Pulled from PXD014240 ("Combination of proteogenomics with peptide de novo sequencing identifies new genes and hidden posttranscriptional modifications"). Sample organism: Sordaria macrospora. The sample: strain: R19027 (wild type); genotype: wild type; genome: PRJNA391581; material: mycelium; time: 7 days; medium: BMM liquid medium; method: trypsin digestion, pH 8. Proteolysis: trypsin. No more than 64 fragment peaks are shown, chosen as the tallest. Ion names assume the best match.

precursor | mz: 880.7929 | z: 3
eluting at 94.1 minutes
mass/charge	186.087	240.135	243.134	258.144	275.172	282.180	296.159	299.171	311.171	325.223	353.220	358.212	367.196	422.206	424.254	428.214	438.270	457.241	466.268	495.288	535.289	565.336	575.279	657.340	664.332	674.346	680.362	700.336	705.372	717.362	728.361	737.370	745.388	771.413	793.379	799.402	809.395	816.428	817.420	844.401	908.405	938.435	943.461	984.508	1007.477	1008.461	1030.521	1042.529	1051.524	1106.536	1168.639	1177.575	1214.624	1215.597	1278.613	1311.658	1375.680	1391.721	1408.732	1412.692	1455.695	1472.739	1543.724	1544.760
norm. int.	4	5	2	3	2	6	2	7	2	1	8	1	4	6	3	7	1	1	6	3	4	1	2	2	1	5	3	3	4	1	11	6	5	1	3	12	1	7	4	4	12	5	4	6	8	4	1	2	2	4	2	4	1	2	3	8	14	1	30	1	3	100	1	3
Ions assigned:
1472.739  y13
1408.732  y13-CH4SO
1375.680  y12
799.402  b8-NH3
908.405  y7
728.361  b7-NH3
1007.477  y8
353.220  int APAL
299.171  b3
816.428  b8
428.214  b4
466.268  int PPTAV
282.180  int PAL
422.206  y3
984.508  b10
745.388  b7
240.135  int AAP
674.346  b6
1177.575  y10
367.196  int APPT
1106.536  y9
186.087  b2
535.289  y4
844.401  y7-CH4SO
793.379  y6
1455.695  y13-NH3
1278.613  y11
258.144  y2-NH3
296.159  int PPT
275.172  y2
243.134  int LE
1168.639  b12
575.279  b5
311.171  int AAPA
1214.624  y11-CH4SO
565.336  int PPTAVV
664.332  y5
First choice: NALEFVAAPALAPPTAVVDEELM[+15.9949]QK - secure
Modifications: oxidation on M23
Molecular formula: C118H190N28O38S
Matched intensity: 81%